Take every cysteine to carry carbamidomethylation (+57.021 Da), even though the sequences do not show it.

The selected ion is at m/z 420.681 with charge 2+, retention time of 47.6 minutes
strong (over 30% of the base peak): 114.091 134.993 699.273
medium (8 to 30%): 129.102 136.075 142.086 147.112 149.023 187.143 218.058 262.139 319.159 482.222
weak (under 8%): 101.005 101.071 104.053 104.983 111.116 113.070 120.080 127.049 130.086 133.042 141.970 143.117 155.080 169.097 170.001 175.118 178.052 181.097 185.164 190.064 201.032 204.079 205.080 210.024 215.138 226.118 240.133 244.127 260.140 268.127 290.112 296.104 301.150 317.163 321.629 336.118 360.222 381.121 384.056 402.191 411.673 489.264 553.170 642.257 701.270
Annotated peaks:
147.11: y(1)
262.14: y(2)
319.16: y(3)
482.22: y(4)
642.26: y(5)
321.63: y(5)²⁺
699.27: y(6)
142.09: b(1)
129.10: y(1)-H2O
130.09: y(1)-NH3
244.13: y(2)-H2O
301.15: y(3)-H2O
181.10: b(2)-H2O
114.09: a(1)
411.67: p-H2O²⁺
190.06: int GC-CO
218.06: int GC
336.12: int YGD
381.12: int GCY
133.04: Imm-C(cam)
136.08: Imm-Y
Peptide call: (ac)-VGCYGDK (99%)
Modified residues: acetylation on the N-terminus
Elemental formula: C35H53N9O13S
Explained intensity: 66%
Cleavages seen: 6 of 6
Taxon: Homo sapiens
Neutral mass: 839.347 Da

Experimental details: Sampled organism(s): Homo sapiens. Experimental condition: run type: fraction series; material: post-mortem brain tissue; clinical group: dementia; fraction: ERLIC fraction 10. Protease for the digest: trypsin. Which fragmentation method? HCD.